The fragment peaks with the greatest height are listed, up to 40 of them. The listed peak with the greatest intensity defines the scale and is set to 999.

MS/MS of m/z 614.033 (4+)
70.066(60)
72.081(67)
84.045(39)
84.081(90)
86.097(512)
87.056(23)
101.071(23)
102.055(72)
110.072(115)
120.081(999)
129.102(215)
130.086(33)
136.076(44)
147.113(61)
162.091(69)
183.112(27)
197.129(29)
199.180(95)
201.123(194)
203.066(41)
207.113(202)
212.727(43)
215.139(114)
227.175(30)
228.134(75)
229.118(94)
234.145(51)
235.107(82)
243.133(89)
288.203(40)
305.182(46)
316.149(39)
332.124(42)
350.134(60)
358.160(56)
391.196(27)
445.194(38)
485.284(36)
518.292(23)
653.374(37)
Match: FSDLELEDDEKYENAHNVASK - 90%
PTMs: none | Share of listed intensity explained: 85% | Bond coverage: 6 of 20 | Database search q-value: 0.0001
Ion assignments: {"72.081": "V immonium", "84.045": "E-H2O immonium", "84.081": "K-NH3 immonium", "86.097": "L/I immonium", "87.056": "N immonium", "102.055": "E immonium", "110.072": "H immonium", "120.081": "F immonium", "129.102": "y(1)-H2O", "130.086": "y(1)-NH3", "136.076": "Y immonium", "147.113": "y(1)", "201.123": "internal DL-CO", "203.066": "internal SD", "207.113": "a(2)", "215.139": "internal LE-CO", "229.118": "internal DL", "234.145": "y(2)", "235.107": "b(2)", "243.133": "internal LE", "305.182": "y(3)", "316.149": "internal SDL", "332.124": "b(3)-H2O", "350.134": "b(3)", "358.160": "internal DLE", "445.194": "internal SDLE", "518.292": "y(5)"}

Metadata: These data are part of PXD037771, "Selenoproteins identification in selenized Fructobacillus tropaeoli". The biological material was derived from Fructobacillus tropaeoli. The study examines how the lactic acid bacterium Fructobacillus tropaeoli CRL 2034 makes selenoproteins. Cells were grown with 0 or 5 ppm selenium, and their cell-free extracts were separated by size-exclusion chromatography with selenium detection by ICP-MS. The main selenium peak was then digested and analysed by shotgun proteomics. Experimental condition: strain: CRL 2034; material: cell-free extract; medium: MRSf; time: 24 h growth; extract: size-exclusion chromatography selenium peak fraction, trypsin digest. The peptides result from digestion with trypsin. For these measurements the instrument was Q Exactive HF and fragmentation was done by HCD.